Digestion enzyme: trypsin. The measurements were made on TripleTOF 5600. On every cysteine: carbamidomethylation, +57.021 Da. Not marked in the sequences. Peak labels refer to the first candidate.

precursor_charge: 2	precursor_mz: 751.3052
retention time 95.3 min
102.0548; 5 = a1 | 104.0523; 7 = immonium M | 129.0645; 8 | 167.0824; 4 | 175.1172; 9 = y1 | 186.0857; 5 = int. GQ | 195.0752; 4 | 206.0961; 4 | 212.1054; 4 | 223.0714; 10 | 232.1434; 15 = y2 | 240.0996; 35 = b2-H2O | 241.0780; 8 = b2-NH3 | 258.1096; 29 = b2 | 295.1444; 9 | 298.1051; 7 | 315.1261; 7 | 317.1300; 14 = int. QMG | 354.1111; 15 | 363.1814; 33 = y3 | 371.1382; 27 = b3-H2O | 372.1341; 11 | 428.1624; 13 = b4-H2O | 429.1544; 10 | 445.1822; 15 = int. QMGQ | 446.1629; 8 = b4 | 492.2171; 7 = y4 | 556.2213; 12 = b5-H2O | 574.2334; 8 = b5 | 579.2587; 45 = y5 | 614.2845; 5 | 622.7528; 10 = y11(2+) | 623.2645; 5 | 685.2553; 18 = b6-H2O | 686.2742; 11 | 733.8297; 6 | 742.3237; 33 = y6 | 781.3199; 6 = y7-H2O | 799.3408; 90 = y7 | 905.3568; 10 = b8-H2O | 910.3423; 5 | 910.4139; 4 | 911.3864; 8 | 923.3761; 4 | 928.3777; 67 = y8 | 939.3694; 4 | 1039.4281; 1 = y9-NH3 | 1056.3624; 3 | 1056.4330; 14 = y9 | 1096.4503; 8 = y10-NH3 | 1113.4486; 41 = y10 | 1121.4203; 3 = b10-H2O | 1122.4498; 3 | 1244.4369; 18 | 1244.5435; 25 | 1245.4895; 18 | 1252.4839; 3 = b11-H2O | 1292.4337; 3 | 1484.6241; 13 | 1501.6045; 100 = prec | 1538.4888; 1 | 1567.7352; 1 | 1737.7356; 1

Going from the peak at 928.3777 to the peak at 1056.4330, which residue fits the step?
Gap 128.0553: glutamine (Q), residue mass 128.0586.

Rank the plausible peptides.
EQMGQEGYSEMGR (confident)

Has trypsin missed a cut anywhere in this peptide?
No missed cleavages.

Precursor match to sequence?
Calculated m/z 751.3059 implies an error of -1.0 ppm.

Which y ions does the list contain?
y1, y2, y3, y4, y5, y6, y7, y8, y9, y10 and y11.